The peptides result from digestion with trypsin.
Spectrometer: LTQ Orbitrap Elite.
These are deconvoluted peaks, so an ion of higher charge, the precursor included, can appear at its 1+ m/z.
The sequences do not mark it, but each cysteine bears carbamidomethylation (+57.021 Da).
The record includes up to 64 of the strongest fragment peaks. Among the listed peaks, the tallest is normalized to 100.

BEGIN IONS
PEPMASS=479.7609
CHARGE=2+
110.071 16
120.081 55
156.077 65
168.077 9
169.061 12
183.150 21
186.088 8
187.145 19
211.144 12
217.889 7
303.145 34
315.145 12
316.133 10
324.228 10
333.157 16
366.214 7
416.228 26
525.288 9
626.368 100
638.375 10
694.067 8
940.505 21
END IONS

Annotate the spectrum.
156.077 y1 +H
303.145 y2 +F
416.228 y3 +I
626.368 y5 +PI
186.088 b2 +QG
333.157 b3 +F
168.077 b2-H2O
169.061 b2-NH3
315.145 b3-H2O
316.133 b3-NH3
525.288 b5-H2O
183.150 internal PI-CO
211.144 internal PI
324.228 internal PII
110.071 Imm-H
120.081 Imm-F

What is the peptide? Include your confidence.
#1 QGFPIIFH - 99%

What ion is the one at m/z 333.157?
The peak at m/z 333.157 is the ion b3, which here means the first 3 residues (QGF), charge 1+.